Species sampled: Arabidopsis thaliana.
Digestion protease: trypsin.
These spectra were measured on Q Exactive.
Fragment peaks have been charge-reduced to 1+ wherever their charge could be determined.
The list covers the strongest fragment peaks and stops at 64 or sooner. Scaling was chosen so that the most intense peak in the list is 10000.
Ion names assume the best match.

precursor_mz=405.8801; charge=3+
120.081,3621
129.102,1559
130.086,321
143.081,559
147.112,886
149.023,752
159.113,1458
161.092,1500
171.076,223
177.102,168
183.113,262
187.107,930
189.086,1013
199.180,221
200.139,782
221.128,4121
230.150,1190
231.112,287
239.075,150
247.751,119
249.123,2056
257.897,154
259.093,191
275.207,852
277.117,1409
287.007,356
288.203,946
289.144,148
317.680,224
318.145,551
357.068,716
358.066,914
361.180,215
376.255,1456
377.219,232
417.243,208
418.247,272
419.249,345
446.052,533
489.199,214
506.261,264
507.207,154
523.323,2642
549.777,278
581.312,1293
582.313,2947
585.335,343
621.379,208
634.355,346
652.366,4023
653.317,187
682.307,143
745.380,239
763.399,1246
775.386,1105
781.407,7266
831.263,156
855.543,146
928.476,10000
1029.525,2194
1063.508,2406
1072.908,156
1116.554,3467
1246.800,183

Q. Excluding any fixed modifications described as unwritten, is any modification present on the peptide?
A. Nope.

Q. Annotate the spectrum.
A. 147.11 -> y1; 275.21 -> y2; 376.26 -> y3; 523.32 -> y4; 652.37 -> y5; 781.41 -> y6; 928.48 -> y7; 1029.53 -> y8; 1116.55 -> y9; 187.11 -> b2; 129.10 -> y1-H2O; 130.09 -> y1-NH3; 634.36 -> y5-H2O; 317.68 -> y5-H2O^2; 763.40 -> y6-H2O; 506.26 -> y8-H2O^2; 549.78 -> y9-H2O^2; 159.11 -> a2; 161.09 -> internal ST-CO; 171.08 -> internal ST-H2O; 189.09 -> internal ST; 221.13 -> internal TF-CO; 230.15 -> internal TK; 231.11 -> internal TF-H2O; 249.12 -> internal TF; 259.09 -> internal EE; 277.12 -> internal FE; 377.22 -> internal FTK; 507.21 -> internal TFEE; 120.08 -> Imm-F

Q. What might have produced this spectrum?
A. VSTFEEFTKK
Posterior probability: 0.99
Runners-up: none found

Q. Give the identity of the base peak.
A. At m/z 928.476: y7, corresponding to the last 7 residues (FEEFTKK), charge 1+.

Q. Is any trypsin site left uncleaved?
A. Count: 1. Location: after K9.

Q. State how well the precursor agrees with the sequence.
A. We calculate m/z 405.8800, so the error is +0.1 ppm.

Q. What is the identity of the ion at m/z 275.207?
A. m/z 275.207 is y2: the last 2 residues (KK), charge 1+.